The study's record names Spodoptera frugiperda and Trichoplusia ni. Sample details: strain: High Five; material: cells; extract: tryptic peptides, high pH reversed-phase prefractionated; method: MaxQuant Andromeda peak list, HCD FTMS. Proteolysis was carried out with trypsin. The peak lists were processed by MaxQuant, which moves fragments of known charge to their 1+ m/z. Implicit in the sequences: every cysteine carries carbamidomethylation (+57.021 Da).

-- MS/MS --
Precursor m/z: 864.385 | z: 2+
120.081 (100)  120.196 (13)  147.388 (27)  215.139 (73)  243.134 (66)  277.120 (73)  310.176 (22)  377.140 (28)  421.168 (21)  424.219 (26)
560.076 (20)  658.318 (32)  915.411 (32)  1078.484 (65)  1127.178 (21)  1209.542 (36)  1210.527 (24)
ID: ELFEMYEQYANYK
ID confidence: confident, 99%
Modifications: none
Explained intensity: 75%
Organism: Trichoplusia ni
Neutral mass: 1726.755 Da
Fragment ions:
| m/z | ion |
|---|---|
| 310.176 | y2 |
| 424.219 | y3 |
| 658.318 | y5 |
| 915.411 | y7 |
| 1078.484 | y8 |
| 243.134 | b2 |
| 215.139 | a2 |
| 277.120 | internal-FE |
| 421.168 | internal-YEQ |
| 120.081 | immonium F |